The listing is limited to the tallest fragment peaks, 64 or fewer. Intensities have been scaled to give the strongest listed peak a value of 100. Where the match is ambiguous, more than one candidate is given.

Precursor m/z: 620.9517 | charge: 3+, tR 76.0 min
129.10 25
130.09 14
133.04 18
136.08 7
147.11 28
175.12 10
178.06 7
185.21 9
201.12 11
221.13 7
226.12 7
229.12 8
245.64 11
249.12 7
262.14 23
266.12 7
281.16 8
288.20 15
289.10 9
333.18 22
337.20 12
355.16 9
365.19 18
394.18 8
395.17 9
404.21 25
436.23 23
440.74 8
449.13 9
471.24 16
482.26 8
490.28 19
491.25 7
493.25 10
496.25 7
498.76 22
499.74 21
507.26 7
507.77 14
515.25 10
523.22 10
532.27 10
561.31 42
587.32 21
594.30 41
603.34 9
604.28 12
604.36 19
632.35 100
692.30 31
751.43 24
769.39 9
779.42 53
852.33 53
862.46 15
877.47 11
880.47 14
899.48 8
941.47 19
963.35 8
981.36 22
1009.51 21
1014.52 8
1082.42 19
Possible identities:
#1 (+42.01)-RYKAAFTEC(+57.02)C(+57.02)QAADK [firm]
PTMs: acetylation on the N-terminus, carbamidomethylation on C9 and carbamidomethylation on C10 | Theoretical neutral mass: 1859.8295 Da | Explained intensity: 60% | Bond coverage: 12 of 14 | From protein: Albumin (ALB, P02768) | Residues: 184-198 | Precursor neutral mass: 1859.833 Da | Stretches of unproven order: R1-K3
Identified fragments:
| m/z | ion |
|---|---|
| 632.35 | b5 |
| 779.42 | b6 |
| 852.33 | y7 |
| 561.31 | b4 |
| 692.30 | y6 |
| 147.11 | y1 |
| 404.21 | y4 |
| 129.10 | y1-H2O |
| 751.43 | a6 |
| 262.14 | y2 |
| 333.18 | y3 |
| 1009.51 | b8 |
| 604.36 | a5 |
| 1082.42 | y9 |
| 490.28 | b3 |
| 133.04 | immonium C(cam) |
| 862.46 | b7-H2O |
| 130.09 | y1-NH3 |
| 880.47 | b7 |
| 245.64 | b3^2 |
| 532.27 | y5 |
| 515.25 | y5-NH3 |
| 449.13 | int(C(+57.02)C(+57.02)Q) |
| 289.10 | int(C(+57.02)Q) |
| 281.16 | b4^2 |
| 440.74 | b7^2 |
| 221.13 | int(FT-CO) |
| 249.12 | int(FT) |
| 496.25 | b8-H2O^2 |
| 136.08 | immonium Y |

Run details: The sample comes from Homo sapiens. Recorded for this sample: material: high-grade serous ovarian tumour tissue; clinical group: high-grade serous ovarian cancer. Digested with trypsin. The data were collected using HCD fragmentation.